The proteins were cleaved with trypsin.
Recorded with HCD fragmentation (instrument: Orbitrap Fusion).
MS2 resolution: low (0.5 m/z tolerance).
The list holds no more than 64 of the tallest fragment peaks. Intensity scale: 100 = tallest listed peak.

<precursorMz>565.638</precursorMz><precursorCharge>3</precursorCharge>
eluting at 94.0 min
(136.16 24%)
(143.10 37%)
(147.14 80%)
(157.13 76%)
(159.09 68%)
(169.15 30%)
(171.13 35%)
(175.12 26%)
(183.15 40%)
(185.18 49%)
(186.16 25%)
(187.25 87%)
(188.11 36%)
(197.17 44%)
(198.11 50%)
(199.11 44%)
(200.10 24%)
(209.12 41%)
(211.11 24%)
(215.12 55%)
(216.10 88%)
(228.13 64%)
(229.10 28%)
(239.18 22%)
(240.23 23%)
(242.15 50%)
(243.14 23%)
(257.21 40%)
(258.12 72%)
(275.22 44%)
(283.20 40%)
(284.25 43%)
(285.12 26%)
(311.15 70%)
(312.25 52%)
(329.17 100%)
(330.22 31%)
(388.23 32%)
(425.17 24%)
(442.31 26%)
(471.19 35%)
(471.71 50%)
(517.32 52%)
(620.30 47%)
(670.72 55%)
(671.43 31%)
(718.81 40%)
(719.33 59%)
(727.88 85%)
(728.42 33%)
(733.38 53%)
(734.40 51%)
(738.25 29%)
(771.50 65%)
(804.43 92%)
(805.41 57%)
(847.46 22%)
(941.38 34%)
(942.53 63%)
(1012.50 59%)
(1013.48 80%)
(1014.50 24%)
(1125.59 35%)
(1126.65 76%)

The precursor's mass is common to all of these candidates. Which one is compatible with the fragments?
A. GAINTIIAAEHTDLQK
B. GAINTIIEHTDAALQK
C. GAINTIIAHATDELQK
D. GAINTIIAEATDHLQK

Result: C, GAINTIIAHATDELQK.

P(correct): 99%
Peak labels:
147.14: y1
242.15: b3
257.21: y2-H2O
275.22: y2
388.23: y3
471.71: y8^2+
517.32: y4
620.30: y11^2+
670.72: y12^2+
727.88: y13^2+
733.38: y6
804.43: y7
805.41: y7 isotope
941.38: y8
1012.50: y9
1125.59: y10